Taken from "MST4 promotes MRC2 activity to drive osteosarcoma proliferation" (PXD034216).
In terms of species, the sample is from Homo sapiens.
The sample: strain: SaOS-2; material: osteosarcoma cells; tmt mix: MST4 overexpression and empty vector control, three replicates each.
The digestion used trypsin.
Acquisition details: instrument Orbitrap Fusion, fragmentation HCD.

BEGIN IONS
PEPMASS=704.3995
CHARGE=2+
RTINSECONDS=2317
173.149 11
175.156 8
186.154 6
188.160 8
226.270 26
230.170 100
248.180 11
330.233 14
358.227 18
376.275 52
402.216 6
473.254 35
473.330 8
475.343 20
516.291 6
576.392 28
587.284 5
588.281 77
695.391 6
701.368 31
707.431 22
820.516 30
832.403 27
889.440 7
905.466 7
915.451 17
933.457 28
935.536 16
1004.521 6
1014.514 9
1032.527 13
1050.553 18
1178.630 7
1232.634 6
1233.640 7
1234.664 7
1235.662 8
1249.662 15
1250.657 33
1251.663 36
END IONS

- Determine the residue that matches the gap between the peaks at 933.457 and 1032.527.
  The spacing comes out at 99.070. That corresponds to valine (V), residue mass 99.068.

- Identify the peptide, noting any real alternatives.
  (tmt)-QDDLMTVK(tmt) - very high

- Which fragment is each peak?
  - whole tag, 230.17
- b3, 588.28
- y1, 376.28
- b2, 473.25
- b4, 701.37
- y5, 820.52
- y3, 576.39
- b6, 933.46
- b5, 832.40
- y4, 707.43
- y2, 475.34
- b1, 358.23
- y7, 1050.55
- b6-H2O, 915.45
- y6, 935.54
- a1, 330.23
- b7, 1032.53
- b7-H2O, 1014.51
- p-H2O²⁺, 695.39
- a7, 1004.52

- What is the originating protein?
  Calcium uptake protein 2, mitochondrial (MICU2, Q8IYU8), residues 207 to 214.

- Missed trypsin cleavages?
  Count: 0.

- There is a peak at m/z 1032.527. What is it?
  It is b7 at m/z 1032.527: the first 7 residues (QDDLMTV), charge 1+.